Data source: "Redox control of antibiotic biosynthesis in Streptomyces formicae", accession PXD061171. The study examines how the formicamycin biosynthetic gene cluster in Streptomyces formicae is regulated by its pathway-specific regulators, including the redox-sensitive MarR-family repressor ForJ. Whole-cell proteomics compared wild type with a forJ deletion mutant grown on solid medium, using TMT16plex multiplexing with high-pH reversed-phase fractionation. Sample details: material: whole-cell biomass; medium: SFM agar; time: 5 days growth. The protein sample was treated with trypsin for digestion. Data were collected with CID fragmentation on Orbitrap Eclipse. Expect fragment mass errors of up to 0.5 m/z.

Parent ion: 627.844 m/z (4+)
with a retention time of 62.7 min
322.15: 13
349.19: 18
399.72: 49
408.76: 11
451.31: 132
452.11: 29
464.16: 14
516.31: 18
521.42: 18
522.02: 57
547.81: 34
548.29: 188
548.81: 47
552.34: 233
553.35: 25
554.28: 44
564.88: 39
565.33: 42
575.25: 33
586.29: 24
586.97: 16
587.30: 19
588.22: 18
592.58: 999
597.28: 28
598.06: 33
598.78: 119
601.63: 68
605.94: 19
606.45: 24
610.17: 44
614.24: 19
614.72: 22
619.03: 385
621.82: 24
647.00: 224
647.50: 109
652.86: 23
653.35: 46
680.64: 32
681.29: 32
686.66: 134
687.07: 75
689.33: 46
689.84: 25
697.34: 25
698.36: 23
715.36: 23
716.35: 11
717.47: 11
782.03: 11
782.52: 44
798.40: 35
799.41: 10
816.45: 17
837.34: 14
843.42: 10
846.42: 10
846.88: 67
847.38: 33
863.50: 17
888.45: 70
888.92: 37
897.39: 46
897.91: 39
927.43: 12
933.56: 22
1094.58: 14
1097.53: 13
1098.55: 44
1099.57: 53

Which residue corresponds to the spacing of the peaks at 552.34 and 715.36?
Peak-to-peak difference 163.02; matches tyrosine (Y), residue mass 163.06.

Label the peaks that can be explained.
[(552.34, "y2"), (548.29, "b3"), (451.31, "y1"), (782.52, "b9^2"), (553.35, "y2 13C"), (715.36, "y3"), (716.35, "y3 13C")]

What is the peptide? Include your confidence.
[TMTpro]-DGADK[TMTpro]PANWETYTK[TMTpro]
Confidence: very strong

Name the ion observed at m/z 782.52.
m/z 782.52 is identified as b9^2, representing the first 9 residues (DGADKPANW), charge 2+.

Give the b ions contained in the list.
b3 and b9.

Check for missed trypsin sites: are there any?
No missed cleavages.

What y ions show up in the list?
y1, y2 and y3.